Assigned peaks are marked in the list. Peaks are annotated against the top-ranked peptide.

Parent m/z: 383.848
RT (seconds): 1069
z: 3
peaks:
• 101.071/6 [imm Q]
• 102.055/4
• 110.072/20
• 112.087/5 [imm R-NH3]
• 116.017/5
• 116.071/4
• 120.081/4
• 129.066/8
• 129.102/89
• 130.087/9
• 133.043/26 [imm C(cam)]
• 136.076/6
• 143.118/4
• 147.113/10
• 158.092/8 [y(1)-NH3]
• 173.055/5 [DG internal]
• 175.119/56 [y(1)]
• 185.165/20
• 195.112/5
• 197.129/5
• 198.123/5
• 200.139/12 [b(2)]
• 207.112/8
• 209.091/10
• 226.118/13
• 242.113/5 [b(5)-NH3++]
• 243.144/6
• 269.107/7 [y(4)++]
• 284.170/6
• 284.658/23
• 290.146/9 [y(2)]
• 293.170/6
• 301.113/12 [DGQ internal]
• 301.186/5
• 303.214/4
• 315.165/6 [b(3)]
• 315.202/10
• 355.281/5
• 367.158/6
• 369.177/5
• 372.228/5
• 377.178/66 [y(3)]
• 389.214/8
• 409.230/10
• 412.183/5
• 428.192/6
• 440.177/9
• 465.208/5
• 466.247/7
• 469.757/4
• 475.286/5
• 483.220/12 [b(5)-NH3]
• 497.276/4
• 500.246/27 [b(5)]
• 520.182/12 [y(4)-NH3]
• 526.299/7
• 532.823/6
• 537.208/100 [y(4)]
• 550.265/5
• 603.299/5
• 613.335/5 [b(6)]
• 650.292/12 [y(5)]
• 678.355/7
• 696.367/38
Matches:
- AKDGQIC(+57.02)SDR | 0.98
Modified residues: carbamidomethylation on C7; Theoretical neutral mass: 1148.5244 Da; Cleavages seen: 7 of 9; Source protein: Integrin beta-5 (Itgb5, O70309); Position in protein: 596-605

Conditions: Biological source: Mus musculus. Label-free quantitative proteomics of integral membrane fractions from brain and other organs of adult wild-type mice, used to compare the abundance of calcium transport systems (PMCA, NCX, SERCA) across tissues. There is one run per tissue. The sample: genotype: wild type; material: spleen; extract: integral membrane fraction (carbonate-extracted); time: adult. Cleaved with trypsin.